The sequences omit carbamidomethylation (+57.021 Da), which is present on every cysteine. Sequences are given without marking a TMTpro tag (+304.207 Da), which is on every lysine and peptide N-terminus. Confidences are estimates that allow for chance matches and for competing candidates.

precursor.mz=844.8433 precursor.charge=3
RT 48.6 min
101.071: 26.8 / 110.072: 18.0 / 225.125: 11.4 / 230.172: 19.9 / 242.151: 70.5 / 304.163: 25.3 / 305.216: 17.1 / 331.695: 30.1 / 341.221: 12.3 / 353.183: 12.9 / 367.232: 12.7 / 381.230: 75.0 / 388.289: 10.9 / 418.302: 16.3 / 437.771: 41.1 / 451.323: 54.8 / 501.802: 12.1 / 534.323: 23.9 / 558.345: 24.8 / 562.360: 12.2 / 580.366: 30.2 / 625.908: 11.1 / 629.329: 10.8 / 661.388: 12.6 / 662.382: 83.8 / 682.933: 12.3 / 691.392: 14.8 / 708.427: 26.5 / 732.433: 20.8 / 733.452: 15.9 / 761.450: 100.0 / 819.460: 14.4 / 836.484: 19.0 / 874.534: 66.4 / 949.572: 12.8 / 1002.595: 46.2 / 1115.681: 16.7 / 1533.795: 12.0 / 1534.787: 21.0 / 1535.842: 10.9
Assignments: [(451.323, "y1"), (580.366, "y2"), (708.427, "y3"), (836.484, "y4"), (949.572, "y5"), (534.323, "b2"), (662.382, "b3"), (761.450, "b4"), (874.534, "b5"), (1002.595, "b6"), (1115.681, "b7"), (562.360, "y2-H2O"), (691.392, "y3-NH3"), (819.460, "y4-NH3"), (733.452, "a4"), (242.151, "LQ internal"), (341.221, "QVL internal"), (101.071, "immonium Q"), (305.216, "intact tag")]
Assignment: TQQVLQLQVLQLQQEK [99%]
Mods: only the fixed ones
Monoisotopic mass: 2531.4932 Da
Explained intensity: 61%
Bonds covered: 11 of 15
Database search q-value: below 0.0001
Protein match: Leucine zipper putative tumor suppressor 1 (Lzts1, P60853)
Position in protein: 325-340
Protein's organism: Mus musculus

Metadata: Species: Mus musculus. Sample conditions: material: medial prefrontal cortex. Proteolytic enzyme: trypsin. For these measurements the instrument was Orbitrap Fusion Lumos.